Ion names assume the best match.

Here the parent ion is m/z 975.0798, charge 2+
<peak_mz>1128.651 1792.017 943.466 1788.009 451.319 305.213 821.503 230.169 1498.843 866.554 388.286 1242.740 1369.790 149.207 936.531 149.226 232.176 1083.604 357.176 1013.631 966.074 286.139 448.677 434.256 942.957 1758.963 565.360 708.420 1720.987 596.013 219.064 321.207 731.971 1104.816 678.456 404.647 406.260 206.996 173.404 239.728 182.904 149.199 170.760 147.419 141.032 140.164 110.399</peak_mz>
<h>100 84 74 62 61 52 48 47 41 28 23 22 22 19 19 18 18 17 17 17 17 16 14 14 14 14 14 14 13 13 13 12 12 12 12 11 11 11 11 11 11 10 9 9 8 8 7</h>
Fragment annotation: 451.32 [y1], 708.42 [y3], 821.50 [y4], 936.53 [y5], 1083.60 [y6], 434.26 [b1], 866.55 [b2], 1013.63 [b3], 1128.65 [b4], 1369.79 [b6], 1498.84 [b7], 406.26 [a1], 966.07 [prec-H2O(2+)], 357.18 [DLQ internal], 305.21 [cleaved tag]
Interpretation: [+304.2071]-EK[+304.2071]FDLQEK[+304.2071]
ID confidence: 99%
Calculated monoisotopic mass: 1948.1451 Da | Cleavages seen: 7 of 7 | Species: Mus musculus | Measured neutral mass: 1948.145 Da | Termini: one end was not made by the enzyme

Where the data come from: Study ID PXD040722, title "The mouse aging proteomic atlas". Sampled organism(s): Mus musculus. Sample conditions: strain: C57BL/6J; genotype: wild type; mixed in run: ages 6, 15, 24 and 30 months. Proteins were digested with trypsin. Tandem mass spectra were obtained on Orbitrap Fusion Lumos.